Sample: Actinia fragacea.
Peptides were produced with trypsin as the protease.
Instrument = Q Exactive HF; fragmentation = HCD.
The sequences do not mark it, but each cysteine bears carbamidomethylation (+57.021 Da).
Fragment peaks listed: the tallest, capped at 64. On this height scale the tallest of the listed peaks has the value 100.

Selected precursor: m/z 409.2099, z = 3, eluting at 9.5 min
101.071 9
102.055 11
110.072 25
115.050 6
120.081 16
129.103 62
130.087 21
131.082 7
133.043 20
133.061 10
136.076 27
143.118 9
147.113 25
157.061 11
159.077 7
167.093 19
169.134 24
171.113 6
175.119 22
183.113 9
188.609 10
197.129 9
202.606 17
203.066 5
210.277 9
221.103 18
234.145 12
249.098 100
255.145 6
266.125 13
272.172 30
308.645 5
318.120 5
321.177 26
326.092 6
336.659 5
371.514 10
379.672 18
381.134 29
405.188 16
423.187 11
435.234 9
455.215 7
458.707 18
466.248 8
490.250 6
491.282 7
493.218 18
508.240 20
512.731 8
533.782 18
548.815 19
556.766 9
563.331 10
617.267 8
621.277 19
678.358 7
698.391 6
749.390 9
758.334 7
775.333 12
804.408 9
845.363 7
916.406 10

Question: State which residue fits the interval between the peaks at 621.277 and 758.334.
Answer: The match is histidine (H): gap 137.057, residue mass 137.059.

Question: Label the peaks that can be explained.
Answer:
- 175.119: y1 +R
- 493.218: y4 +ACS
- 621.277: y5 +Q
- 758.334: y6 +H
- 379.672: y6^2+
- 845.363: y7 +S
- 423.187: y7^2+
- 916.406: y8 +A
- 458.707: y8^2+
- 508.240: y9^2+ +V
- 556.766: y10^2+ +P
- 371.514: y10^3+
- 101.071: immonium Q
- 110.072: immonium H
- 133.043: immonium C(cam)

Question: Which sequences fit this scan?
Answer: {"LPVASHQACSR": 0.99}